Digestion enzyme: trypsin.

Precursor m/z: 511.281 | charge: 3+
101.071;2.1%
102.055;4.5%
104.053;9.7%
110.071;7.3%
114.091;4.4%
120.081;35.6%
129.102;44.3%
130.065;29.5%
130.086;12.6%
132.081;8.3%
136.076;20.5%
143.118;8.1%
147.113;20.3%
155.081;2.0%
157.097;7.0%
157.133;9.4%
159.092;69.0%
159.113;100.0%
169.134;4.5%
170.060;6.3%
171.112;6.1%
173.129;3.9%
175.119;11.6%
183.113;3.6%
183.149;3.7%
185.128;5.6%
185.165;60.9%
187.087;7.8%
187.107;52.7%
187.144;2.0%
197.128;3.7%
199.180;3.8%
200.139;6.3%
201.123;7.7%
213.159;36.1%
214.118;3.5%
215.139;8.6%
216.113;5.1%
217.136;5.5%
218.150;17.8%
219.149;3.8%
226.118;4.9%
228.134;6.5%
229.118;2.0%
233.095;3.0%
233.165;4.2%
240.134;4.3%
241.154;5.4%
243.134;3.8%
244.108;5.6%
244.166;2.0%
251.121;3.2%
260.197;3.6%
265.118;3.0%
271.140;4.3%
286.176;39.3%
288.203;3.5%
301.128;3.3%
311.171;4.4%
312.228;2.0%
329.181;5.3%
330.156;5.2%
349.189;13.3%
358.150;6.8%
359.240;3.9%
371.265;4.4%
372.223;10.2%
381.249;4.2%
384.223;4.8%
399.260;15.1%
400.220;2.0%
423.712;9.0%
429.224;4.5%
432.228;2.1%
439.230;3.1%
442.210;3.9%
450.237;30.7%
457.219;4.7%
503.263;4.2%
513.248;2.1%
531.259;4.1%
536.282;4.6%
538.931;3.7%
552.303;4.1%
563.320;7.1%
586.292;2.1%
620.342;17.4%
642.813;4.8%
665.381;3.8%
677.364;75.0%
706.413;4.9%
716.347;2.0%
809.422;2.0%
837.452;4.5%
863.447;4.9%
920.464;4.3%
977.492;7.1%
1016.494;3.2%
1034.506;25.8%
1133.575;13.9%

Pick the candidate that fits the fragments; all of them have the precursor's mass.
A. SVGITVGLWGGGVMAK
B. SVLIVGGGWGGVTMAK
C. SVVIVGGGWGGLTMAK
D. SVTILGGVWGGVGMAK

C - SVVIVGGGWGGLTMAK. Count of matched b and y ions: 4 for A, 5 for B, 16 for C and 4 for D.

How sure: 99%
Fragment ions: 147.113 is y1, 218.150 is y2, 349.189 is y3, 450.237 is y4, 563.320 is y5, 620.342 is y6, 677.364 is y7, 863.447 is y8, 432.228 is y8^2+, 920.464 is y9, 977.492 is y10, 1034.506 is y11, 1133.575 is y12, 187.107 is b2, 286.176 is b3, 399.260 is b4, 129.102 is y1-18, 130.086 is y1-17, 200.139 is y2-18, 201.123 is y2-17, 423.712 is y8-17^2+, 1016.494 is y11-18, 381.249 is b4-18, 159.113 is a2, 371.265 is a4, 143.118 is int. GL-28, 157.097 is int. VG, 171.112 is int. GL, 185.165 is int. VI-28, 187.144 is int. LT-28, 197.128 is int. LT-18, 213.159 is int. VI, 214.118 is int. VGG, 215.139 is int. LT, 216.113 is int. GW-28, 228.134 is int. GGL, 233.095 is int. TM, 244.108 is int. GW, 271.140 is int. VGGG, 301.128 is int. GGW, 312.228 is int. VVI, 329.181 is int. GGLT, 358.150 is int. GGGW, 104.053 is M immonium, 159.092 is W immonium